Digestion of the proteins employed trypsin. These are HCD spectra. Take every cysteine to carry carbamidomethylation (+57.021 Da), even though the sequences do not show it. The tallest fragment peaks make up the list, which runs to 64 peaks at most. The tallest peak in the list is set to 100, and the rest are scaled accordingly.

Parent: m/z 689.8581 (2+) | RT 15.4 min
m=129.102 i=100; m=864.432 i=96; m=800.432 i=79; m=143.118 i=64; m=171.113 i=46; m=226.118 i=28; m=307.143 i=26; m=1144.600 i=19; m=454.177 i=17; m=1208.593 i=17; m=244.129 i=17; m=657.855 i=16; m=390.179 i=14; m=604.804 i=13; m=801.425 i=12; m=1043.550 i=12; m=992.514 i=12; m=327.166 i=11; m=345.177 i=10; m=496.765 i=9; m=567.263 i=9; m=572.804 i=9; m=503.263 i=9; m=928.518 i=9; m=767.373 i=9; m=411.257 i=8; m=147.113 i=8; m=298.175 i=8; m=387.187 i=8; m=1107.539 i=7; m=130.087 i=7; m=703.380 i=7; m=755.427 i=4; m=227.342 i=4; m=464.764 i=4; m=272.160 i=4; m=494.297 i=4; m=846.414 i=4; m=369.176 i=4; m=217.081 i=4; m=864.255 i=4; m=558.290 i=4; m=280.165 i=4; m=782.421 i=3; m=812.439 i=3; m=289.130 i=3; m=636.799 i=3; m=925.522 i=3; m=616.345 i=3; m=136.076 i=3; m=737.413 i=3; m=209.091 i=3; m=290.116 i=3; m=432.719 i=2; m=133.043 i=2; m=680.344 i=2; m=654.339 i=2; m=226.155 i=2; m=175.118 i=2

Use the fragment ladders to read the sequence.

The precursor ion (m/z 689.8581, charge 2+) has a neutral mass of 1377.702 Da.

Starting from water plus a proton (19.018), the y series reads from the C-terminus:
y1 147.113: +128.095 = K
y2 307.143: +160.030 = C(+57.02)
y3 454.177: +147.034 = M(+15.99)
y4 567.263: +113.086 = L/I
y5 680.344: +113.081 = L/I
y6 767.373: +87.029 = S
y7 864.432: +97.059 = P
y8 992.514: +128.082 = K
y9 1107.539: +115.025 = D
y10 1208.593: +101.054 = T
Gap between the last y ion and the whole peptide (MH+): 170.12 = possibly A + V, or G + L/I

Start at 1.007 (a proton) and follow the b series from the N-terminus:
b2 171.113: +170.106 = possibly A + V, or G + L/I
b3 272.160: +101.047 = T
b4 387.187: +115.027 = D
b ion 812.439: +425.252 = a gap, left open
b ion 925.522: +113.083 = L/I
The whole peptide (MH+ - H2O) lies 435.18 above the last b ion, matching a gap, left open

Together the steps give [170.106 Da]TDKPSLLM(ox)CK, with each open stretch written as its mass. L = Leu or Ile.

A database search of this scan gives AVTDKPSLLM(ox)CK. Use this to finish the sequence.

The gap of 170.106 is AV, calculated 170.106.
Total: 1377.700 Da calculated, 1377.702 Da from the precursor.

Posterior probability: 99%
Explained peaks:
y1-H2O	129.102
y1-NH3	130.087
imm C(cam)	133.043
a2	143.118
y1	147.113
b2	171.113
int TD	217.081
int KP	226.155
int DK	244.129
b3	272.160
int PSL-H2O	280.165
y2-H2O	289.130
y2-NH3	290.116
int PSL	298.175
y2	307.143
int TDK-H2O	327.166
int TDK	345.177
b4-H2O	369.176
b4	387.187
y3-CH4SO	390.179
int PSLL	411.257
y7++	432.719
y3	454.177
y8-CH4SO++	464.764
y8++	496.765
y4-CH4SO	503.263
int PSLLM(ox)	558.290
y4	567.263
y10-CH4SO++	572.804
y10++	604.804
y5-CH4SO	616.345
y11++	654.339
p-CH4SO++	657.855
y5	680.344
y6-CH4SO	703.380
y6	767.373
y7-CH4SO	800.432
b8	812.439
y7-H2O	846.414
y7	864.432
b9	925.522
y8	992.514
y9-CH4SO	1043.550
y9	1107.539
y10-CH4SO	1144.600
y10	1208.593